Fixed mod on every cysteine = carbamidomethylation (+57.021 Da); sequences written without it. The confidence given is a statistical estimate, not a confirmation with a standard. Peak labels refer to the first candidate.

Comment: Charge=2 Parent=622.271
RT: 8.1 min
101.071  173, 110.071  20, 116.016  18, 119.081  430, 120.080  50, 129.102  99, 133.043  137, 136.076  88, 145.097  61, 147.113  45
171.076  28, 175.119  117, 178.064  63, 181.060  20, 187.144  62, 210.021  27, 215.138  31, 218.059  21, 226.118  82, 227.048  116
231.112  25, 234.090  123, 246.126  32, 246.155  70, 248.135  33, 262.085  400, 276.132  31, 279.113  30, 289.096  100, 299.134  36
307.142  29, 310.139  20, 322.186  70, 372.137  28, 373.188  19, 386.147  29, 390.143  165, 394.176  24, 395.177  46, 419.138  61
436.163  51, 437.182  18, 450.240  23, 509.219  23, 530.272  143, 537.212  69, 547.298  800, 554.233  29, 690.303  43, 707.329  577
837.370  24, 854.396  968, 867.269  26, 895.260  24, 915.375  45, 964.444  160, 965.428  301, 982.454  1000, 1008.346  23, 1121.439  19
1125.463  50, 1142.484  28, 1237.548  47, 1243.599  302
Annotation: 101.071 imm Q | 120.080 imm F | 133.043 imm C(cam) | 175.119 y1 | 226.118 internal-PQ | 234.090 a2 | 262.085 b2 | 276.132 internal-QF | 289.096 internal-CQ | 322.186 y2 | 372.137 b3-H2O | 373.188 internal-PQF | 386.147 internal-CPQ | 390.143 b3 | 436.163 internal-CQF | 450.240 y3 | 509.219 a4 | 530.272 y4-NH3 | 537.212 b4 | 547.298 y4 | 690.303 y5-NH3 | 707.329 y5 | 837.370 y6-NH3 | 854.396 y6 | 965.428 y7-NH3 | 982.454 y7 | 1125.463 y8-NH3 | 1142.484 y8
Best match: TCQFCPQFR (firm, 99%)
Molecular formula: C53H78N16O15S2
Monoisotopic mass: 1242.5274 Da
Matched intensity: 72%
Bond coverage: 8 of 8
Measured neutral mass: 1242.527 Da

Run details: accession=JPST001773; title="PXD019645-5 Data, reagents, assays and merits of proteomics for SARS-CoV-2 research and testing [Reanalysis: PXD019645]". The sample was digested using trypsin. Mass spectrometer used: Orbitrap Fusion Lumos.